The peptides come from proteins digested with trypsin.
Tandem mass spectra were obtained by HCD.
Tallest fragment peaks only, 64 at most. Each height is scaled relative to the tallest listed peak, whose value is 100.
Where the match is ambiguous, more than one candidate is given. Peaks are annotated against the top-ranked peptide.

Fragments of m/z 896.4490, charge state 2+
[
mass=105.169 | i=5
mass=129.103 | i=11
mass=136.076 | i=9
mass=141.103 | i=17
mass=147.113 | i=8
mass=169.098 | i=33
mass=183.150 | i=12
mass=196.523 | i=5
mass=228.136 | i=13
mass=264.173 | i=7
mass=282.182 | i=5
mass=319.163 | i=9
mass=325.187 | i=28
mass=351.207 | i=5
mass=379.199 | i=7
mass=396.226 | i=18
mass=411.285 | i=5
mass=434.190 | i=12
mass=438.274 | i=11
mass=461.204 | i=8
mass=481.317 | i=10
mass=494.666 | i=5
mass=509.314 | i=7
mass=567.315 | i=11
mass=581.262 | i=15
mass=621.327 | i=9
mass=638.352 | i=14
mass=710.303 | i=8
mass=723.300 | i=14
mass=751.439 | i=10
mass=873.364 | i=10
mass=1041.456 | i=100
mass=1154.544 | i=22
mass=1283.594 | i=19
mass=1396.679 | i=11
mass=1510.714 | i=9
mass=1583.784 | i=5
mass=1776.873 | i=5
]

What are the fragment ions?
1041.456 is y9 | 169.098 is b2 | 325.187 is internal-PLN | 1154.544 is y10 | 1283.594 is y11 | 396.226 is b4 | 141.103 is a2 | 581.262 is y5 | 723.300 is internal-PAYEFD | 638.352 is b6 | 228.136 is internal-LN | 434.190 is y4 | 129.103 is y1-H2O | 1396.679 is y12 | 438.274 is internal-PLNL | 567.315 is internal-PLNLE | 751.439 is b7 | 873.364 is y7 | 481.317 is a5 | 621.327 is b6-NH3 | 136.076 is immonium Y | 1510.714 is y13 | 319.163 is y3 | 461.204 is internal-PAYE | 710.303 is y6 | 147.113 is y1 | 509.314 is b5 | 379.199 is b4-NH3 | 264.173 is b3-H2O | 282.182 is b3

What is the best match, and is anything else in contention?
  APLNLEIPAYEFDGDK (prob. 99%)

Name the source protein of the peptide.
Cytochrome b-c1 complex subunit Rieske, mitochondrial (RIP1, P08067), residues 196 to 211.

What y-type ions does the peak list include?
y1, y3, y4, y5, y6, y7, y9, y10, y11, y12 and y13.

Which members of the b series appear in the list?
b2, b3, b4, b5, b6 and b7.

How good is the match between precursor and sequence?
theoretical_mz=896.4436; error=+6.0 ppm.